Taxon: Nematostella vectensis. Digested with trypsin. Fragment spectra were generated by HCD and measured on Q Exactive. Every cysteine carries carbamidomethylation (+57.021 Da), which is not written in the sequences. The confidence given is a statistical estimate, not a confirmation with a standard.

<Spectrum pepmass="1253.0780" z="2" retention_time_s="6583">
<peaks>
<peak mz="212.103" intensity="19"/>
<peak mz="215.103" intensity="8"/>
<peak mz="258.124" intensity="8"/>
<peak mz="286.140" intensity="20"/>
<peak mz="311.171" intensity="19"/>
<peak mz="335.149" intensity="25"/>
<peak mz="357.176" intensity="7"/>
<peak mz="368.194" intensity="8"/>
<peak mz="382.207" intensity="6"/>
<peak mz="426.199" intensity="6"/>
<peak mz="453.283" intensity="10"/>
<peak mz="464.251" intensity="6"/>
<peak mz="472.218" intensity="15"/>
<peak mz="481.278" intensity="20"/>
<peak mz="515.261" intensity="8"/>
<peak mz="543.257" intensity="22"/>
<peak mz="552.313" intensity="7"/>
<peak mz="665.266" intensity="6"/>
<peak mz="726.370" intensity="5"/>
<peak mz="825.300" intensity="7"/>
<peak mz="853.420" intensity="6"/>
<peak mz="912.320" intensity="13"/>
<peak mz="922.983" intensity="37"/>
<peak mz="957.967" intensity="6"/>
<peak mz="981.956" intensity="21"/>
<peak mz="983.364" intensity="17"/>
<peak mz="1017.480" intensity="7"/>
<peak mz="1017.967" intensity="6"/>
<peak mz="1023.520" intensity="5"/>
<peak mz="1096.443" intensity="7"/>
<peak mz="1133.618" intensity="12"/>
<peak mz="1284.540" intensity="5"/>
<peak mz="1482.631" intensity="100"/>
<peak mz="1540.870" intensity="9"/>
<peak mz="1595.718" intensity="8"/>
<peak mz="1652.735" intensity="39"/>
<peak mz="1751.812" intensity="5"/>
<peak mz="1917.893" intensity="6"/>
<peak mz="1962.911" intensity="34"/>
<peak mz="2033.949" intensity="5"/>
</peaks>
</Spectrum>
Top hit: DVAWAPNVGLPTSTIASCSQDCR - 0.99
Molecular formula: C104H165N31O37S2; Theoretical neutral mass: 2504.1424 Da; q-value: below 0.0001; Protein: Protein SEC13 homolog (NEMVEDRAFT_v1g243846, A7S9W6); Residues: 216-238; Neutral mass: 2504.141 Da; Stretches of unproven order: D1-V2, P6-N7, P11-T12, S13-T14, S19-D21, C22-R23
Matched peaks: int(PN) 212.103, b2 215.103, int(AW) 258.124, b3 286.140, int(PNV) 311.171, y2 335.149, int(PNVG) 368.194, int(APNV) 382.207, b4 472.218, int(PNVGL) 481.278, a5 515.261, b5 543.257, y5 665.266, y6 825.300, b8 853.420, y7 912.320, y18²⁺ 981.956, y8 983.364, y19²⁺ 1017.480, b10 1023.520, y9 1096.443, y11 1284.540, y13 1482.631, y14 1595.718, y15 1652.735, y16 1751.812, y18 1962.911, y19 2033.949